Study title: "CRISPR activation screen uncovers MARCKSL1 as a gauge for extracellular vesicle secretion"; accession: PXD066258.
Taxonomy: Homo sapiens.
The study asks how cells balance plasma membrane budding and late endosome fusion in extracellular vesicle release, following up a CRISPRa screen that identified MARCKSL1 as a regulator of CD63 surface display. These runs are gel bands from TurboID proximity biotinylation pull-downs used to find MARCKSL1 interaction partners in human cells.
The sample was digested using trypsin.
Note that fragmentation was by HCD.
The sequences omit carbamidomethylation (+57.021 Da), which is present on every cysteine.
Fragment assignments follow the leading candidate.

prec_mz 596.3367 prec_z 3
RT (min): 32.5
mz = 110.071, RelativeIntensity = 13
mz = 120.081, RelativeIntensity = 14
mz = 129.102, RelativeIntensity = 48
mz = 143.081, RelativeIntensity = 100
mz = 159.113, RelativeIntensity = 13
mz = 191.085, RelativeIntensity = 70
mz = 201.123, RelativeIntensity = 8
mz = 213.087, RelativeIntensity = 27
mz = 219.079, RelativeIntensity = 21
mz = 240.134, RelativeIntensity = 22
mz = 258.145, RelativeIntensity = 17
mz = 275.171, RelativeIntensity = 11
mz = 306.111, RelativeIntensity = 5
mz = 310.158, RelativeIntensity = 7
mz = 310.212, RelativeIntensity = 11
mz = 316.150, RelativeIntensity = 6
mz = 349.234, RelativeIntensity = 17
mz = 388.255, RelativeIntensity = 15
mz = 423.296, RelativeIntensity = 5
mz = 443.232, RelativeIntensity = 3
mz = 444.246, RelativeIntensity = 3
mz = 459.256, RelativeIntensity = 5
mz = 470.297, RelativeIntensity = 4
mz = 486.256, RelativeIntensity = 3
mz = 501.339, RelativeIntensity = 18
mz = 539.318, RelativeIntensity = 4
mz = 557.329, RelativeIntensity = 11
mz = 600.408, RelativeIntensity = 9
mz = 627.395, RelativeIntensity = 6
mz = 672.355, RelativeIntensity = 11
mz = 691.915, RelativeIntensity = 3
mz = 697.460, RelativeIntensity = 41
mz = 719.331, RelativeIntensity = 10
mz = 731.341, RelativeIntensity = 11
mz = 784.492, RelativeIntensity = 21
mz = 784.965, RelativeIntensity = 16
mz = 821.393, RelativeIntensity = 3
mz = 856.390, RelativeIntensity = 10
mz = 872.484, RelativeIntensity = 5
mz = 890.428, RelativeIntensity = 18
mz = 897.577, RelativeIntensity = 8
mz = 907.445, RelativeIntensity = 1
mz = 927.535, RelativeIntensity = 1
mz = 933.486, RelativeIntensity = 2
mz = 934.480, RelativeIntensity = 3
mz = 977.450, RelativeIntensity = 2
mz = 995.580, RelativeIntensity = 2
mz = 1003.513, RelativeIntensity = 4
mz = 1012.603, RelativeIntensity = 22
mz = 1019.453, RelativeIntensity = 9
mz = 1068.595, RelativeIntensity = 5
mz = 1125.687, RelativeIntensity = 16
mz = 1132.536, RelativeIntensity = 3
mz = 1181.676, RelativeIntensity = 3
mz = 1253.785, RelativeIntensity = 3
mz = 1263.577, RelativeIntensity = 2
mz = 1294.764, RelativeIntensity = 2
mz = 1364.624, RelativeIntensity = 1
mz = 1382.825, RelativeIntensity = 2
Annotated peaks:
mz,ion
275.171,y2
388.255,y3
501.339,y4
600.408,y5
697.460,y6
349.234,y6^2+
784.492,y7
897.577,y8
1012.603,y9
1125.687,y10
1253.785,y11
627.395,y11^2+
1382.825,y12
691.915,y12^2+
784.965,y14^2+
219.079,b2
306.111,b3
890.428,b8
1003.513,b9
129.102,y1-H2O
258.145,y2-NH3
995.580,y9-NH3
191.085,a2
201.123,int IS
310.212,int PVL
316.150,int SVE
423.296,int PVLL
444.246,int SVEK
470.297,int VEKI
486.256,int EKID
Top hit: SMSVEKIDISPVLLQK
Confidence: 99%
PTMs: none; Molecular formula: C79H139N19O25S; Calculated mass: 1785.9910 Da; Mass error: -1.5 ppm; Share of listed intensity explained: 59%; Bonds covered: 13 of 15; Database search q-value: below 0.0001; Species: Homo sapiens